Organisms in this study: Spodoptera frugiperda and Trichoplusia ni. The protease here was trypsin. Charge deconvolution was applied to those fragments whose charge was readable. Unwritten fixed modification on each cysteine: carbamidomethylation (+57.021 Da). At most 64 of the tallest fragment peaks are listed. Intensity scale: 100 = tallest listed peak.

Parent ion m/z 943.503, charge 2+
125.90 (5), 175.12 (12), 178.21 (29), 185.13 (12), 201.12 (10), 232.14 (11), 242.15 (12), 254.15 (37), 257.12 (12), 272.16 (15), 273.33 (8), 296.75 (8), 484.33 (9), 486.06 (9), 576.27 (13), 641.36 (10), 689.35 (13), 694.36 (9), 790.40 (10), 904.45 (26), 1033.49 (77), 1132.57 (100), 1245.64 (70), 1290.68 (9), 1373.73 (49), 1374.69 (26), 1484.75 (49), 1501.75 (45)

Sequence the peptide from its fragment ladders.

The 2+ precursor at m/z 943.503 corresponds to a neutral mass of 1884.991 Da.

We read the y series from the C-terminus, starting from water plus a proton (19.018):
y1 175.12: +156.10 = R
y2 232.14: +57.02 = G
y? 576.27: +344.13 = unidentified residues
y? 689.35: +113.08 = L/I
y? 790.40: +101.05 = T
y? 904.45: +114.05 = N
y? 1033.49: +129.04 = E
y? 1132.57: +99.08 = V
y? 1245.64: +113.07 = L/I
y? 1501.75: +256.11 = a gap consistent with Q + Q
Intact peptide (MH+) less the final y ion: 384.25 = unidentified residues

b ions read from the N-terminal end; the starting point is a proton (1.007):
b2 185.13: +184.12 = possibly A + L/I
b3 272.16: +87.03 = S
b? 641.36: +369.20 = unidentified residues

The complement of y 1501.75 lies 113.10 from b 272.16: L/I

These steps get as far as [gap 184.12]SL[gap 256.11]LVENTL[gap 344.13]GR, leaving the gaps open. Each L may be isoleucine.

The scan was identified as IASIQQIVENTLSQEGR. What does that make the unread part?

Gap 184.12 -> IA (184.121)
Gap 256.11 -> QQ (256.117)
Gap 344.13 -> SQE (344.133)
Peptide mass: 1884.991 Da (calculated).

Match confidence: very strong, 99%
Explained peaks: 175.12 = y1 | 232.14 = y2 | 576.27 = y5 | 689.35 = y6 | 790.40 = y7 | 904.45 = y8 | 1033.49 = y9 | 1132.57 = y10 | 1245.64 = y11 | 1373.73 = y12 | 1501.75 = y13 | 185.13 = b2 | 272.16 = b3 | 641.36 = b6 | 1484.75 = y13-NH3 | 254.15 = b3-H2O | 201.12 = internal-SI | 242.15 = internal-IQ | 257.12 = internal-QQ